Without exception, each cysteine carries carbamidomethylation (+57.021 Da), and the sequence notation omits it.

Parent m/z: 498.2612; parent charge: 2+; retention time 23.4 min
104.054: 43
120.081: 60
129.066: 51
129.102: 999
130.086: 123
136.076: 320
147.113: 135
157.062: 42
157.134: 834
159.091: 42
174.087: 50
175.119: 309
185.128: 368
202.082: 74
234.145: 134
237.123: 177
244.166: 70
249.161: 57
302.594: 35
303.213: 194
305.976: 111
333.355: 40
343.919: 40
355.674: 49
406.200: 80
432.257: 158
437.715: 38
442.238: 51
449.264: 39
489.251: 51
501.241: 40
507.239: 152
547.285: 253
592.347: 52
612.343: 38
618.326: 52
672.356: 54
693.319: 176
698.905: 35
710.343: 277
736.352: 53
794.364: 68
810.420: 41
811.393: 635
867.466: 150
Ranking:
* ALTYDEKR, 99%
Molecular formula: C43H70N12O15; Precursor mass error: -0.5 ppm; Explained intensity: 53%; Bonds covered: 6 of 7; Protein's organism: Homo sapiens; Order not shown by the fragments: A1-L2
Assigned peaks:
157.134	a2
811.393	y6
185.128	b2
136.076	imm(Y)
175.119	y1
710.343	y5
547.285	y4
303.213	y2
432.257	y3
406.200	y6++
794.364	y6-NH3
489.251	precursor-H2O++
355.674	y5++

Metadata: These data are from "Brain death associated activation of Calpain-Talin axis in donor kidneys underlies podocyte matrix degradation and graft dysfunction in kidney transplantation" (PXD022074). The sample under study is from Homo sapiens. Experimental condition: run type: fraction series; material: kidney cortex biopsy, pooled; fraction: gel slice 06. The digest was prepared with trypsin. Spectrometer: Q Exactive HF.